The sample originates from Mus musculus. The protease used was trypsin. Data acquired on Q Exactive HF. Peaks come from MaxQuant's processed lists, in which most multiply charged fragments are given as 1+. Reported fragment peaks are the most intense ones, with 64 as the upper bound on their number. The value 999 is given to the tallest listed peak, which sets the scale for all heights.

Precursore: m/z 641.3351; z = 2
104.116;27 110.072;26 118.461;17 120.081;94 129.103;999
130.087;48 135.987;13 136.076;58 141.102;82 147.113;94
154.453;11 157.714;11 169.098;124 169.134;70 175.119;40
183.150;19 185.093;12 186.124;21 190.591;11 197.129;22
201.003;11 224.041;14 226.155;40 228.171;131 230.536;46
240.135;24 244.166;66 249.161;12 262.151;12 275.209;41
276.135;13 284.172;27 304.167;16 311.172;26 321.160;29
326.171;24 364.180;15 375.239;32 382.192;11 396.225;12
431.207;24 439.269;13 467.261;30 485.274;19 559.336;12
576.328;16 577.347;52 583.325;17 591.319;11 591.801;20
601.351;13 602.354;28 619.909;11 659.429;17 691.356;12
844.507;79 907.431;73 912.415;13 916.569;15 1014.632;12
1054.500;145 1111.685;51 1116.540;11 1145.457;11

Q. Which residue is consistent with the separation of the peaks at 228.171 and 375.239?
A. The peaks are 147.068 apart, matching phenylalanine (F) with residue mass 147.068.

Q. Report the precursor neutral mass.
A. 1280.656 Da. Working: subtract the proton mass 1.00728 from the m/z, then multiply by 2.

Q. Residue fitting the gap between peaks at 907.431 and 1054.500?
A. The peaks are 147.069 apart, matching phenylalanine (F) with residue mass 147.068.

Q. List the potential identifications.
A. VKFTDDRVC(+71.04)K
Confidence: 0.90
Competing matches: none close

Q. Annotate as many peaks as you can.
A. 147.11 is y1+ | 321.16 is y2+ | 576.33 is y4+ | 691.36 is y5+ | 907.43 is y7+ | 1054.50 is y8+ | 591.80 is y9++ | 228.17 is b2+ | 375.24 is b3+ | 591.32 is b5+ | 129.10 is y1-H2O+ | 130.09 is y1-NH3+ | 120.08 is immonium F

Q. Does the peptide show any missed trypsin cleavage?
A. 2, namely after K2 and R7.

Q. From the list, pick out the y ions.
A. y1, y2, y4, y5, y7, y8 and y9.

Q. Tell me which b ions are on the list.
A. b2, b3 and b5.